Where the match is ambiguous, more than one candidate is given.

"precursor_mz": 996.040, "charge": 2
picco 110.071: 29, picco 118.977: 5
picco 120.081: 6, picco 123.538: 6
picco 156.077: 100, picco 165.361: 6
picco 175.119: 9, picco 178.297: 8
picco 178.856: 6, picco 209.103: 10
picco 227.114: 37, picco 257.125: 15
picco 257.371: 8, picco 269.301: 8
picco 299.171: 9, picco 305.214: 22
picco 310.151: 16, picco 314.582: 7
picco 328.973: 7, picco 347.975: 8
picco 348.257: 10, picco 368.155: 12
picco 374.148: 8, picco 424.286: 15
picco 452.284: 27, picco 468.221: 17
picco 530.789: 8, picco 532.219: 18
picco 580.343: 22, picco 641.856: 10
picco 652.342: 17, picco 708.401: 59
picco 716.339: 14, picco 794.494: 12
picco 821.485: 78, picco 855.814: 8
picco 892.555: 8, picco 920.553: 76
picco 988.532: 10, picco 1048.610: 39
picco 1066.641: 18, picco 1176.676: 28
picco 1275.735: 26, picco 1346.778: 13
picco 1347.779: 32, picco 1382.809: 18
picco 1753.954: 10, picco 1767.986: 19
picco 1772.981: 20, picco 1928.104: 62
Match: (+304.21)-FQQLVQQVALGTM(+15.99)AH, probability 99%
Calculated mass: 1990.0631 Da
Matched intensity: 69%
Backbone bonds with an ion: 13 of 14
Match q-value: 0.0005
Taxon: Mus musculus
Peptide ends: one end was not made by the enzyme
Residues whose order the peaks leave open: G11-T12
Fragment ions:
picco 110.071: 29 (imm(H)), picco 118.977: 5 (unassigned)
picco 120.081: 6 (imm(F)), picco 123.538: 6 (unassigned)
picco 156.077: 100 (y_1), picco 165.361: 6 (unassigned)
picco 175.119: 9 (unassigned), picco 178.297: 8 (unassigned)
picco 178.856: 6 (unassigned), picco 209.103: 10 (y_2-H2O)
picco 227.114: 37 (y_2), picco 257.125: 15 (int QQ)
picco 257.371: 8 (unassigned), picco 269.301: 8 (unassigned)
picco 299.171: 9 (int QVA), picco 305.214: 22 (tag ion)
picco 310.151: 16 (y_3-CH4SO), picco 314.582: 7 (unassigned)
picco 328.973: 7 (unassigned), picco 347.975: 8 (unassigned)
picco 348.257: 10 (unassigned), picco 368.155: 12 (unassigned)
picco 374.148: 8 (y_3), picco 424.286: 15 (a_1)
picco 452.284: 27 (b_1), picco 468.221: 17 (y_5-CH4SO)
picco 530.789: 8 (unassigned), picco 532.219: 18 (y_5)
picco 580.343: 22 (b_2), picco 641.856: 10 (unassigned)
picco 652.342: 17 (y_7-CH4SO), picco 708.401: 59 (b_3)
picco 716.339: 14 (y_7), picco 794.494: 12 (unassigned)
picco 821.485: 78 (b_4), picco 855.814: 8 (unassigned)
picco 892.555: 8 (a_5), picco 920.553: 76 (b_5)
picco 988.532: 10 (unassigned), picco 1048.610: 39 (b_6)
picco 1066.641: 18 (unassigned), picco 1176.676: 28 (b_7)
picco 1275.735: 26 (b_8), picco 1346.778: 13 (b_9)
picco 1347.779: 32 (unassigned), picco 1382.809: 18 (unassigned)
picco 1753.954: 10 (unassigned), picco 1767.986: 19 (unassigned)
picco 1772.981: 20 (unassigned), picco 1928.104: 62 (unassigned)

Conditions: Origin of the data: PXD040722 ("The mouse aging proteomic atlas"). Biological source: Mus musculus. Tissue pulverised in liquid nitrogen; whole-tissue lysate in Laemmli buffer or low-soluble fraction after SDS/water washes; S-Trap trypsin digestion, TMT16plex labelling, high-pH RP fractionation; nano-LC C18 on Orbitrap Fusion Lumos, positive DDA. Cleaved with trypsin. Tandem mass spectra were obtained on Orbitrap Fusion Lumos.